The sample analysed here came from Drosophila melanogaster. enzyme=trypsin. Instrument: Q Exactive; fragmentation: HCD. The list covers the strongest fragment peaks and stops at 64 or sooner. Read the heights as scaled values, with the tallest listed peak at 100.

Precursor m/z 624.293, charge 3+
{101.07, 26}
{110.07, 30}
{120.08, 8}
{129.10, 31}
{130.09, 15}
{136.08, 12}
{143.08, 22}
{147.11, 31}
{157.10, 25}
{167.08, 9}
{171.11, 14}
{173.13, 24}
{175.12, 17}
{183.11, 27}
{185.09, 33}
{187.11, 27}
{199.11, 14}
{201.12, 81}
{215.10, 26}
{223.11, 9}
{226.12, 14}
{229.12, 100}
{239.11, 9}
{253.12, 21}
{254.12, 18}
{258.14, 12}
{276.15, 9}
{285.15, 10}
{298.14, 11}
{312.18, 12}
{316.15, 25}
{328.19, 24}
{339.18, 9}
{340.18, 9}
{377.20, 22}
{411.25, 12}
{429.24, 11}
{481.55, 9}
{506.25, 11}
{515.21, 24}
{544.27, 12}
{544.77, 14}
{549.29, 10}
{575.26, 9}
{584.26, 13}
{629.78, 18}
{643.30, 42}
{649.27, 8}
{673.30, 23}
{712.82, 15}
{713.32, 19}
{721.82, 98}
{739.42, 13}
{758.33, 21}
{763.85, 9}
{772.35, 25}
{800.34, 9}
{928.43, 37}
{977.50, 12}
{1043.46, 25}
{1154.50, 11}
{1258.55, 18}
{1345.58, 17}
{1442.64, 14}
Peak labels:
147.11	y1
276.15	y2
377.20	y3
506.25	y4
643.30	y5
758.33	y6
928.43	y8
1043.46	y9
1258.55	y11
629.78	y11++
1345.58	y12
673.30	y12++
1442.64	y13
721.82	y13++
772.35	y14++
229.12	b2
328.19	b3
429.24	b4
129.10	y1-H2O
130.09	y1-NH3
258.14	y2-H2O
1154.50	y10-NH3
712.82	y13-H2O++
713.32	y13-NH3++
201.12	a2
157.10	PS-CO internal
167.08	PS-H2O internal
171.11	GL internal
185.09	PS internal
187.11	DV-CO internal
199.11	TP internal
215.10	DV internal
298.14	DVT-H2O internal
316.15	DVT internal
515.21	PSSQD internal
101.07	Imm-Q
110.07	Imm-H
Sequences that fit:
1) IDVTPSSQDGLDHETEK (99%)
Modified residues: none
Elemental formula: C77H123N21O33
Monoisotopic mass: 1869.8592 Da
Explained intensity: 74%